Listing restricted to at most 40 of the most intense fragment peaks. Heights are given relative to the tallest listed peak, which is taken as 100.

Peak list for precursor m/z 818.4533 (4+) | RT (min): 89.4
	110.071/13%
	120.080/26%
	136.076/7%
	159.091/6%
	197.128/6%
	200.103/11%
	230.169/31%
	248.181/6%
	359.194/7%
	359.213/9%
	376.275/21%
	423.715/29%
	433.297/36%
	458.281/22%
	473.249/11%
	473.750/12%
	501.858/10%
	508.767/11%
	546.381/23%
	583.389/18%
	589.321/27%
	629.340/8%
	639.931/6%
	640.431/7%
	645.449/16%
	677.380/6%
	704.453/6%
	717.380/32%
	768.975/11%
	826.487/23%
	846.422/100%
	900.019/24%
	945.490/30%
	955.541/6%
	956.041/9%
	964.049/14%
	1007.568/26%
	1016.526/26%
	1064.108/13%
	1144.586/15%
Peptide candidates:
#1 [TMT6plex]-EVMQEVAQLSQFDEELYK[TMT6plex]VIGK[TMT6plex] (confidence 99%)
Formula: C139[13C]12H243N30[15N]3O44S | Matched intensity: 84% | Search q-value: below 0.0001 | Protein match: Serine--tRNA ligase, cytoplasmic (Sars1, P26638) | Taxon: Mus musculus | Observed mass: 3269.784 Da
Labelled peaks:
mz,ion
120.080,immonium F
136.076,immonium Y
200.103,int AQ
230.169,tag ion
359.213,b(1)
376.275,y(1)
433.297,y(2)
458.281,b(2)
501.858,y(5)^2
546.381,y(3)
583.389,y(6)^2
589.321,b(3)
639.931,y(7)^2
640.431,y(7)^2 iso1
645.449,y(4)
704.453,y(8)^2
717.380,b(4)
768.975,y(9)^2
826.487,y(10)^2
846.422,b(5)
900.019,y(11)^2
945.490,b(6)
955.541,y(12)-NH3^2
956.041,y(12)-NH3^2 iso1
964.049,y(12)^2
1007.568,y(13)^2
1016.526,b(7)
1064.108,y(14)^2
1144.586,b(8)

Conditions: Source species: Mus musculus. Proteolysis was carried out with trypsin. Spectra were recorded on Orbitrap Exploris 240 using HCD fragmentation.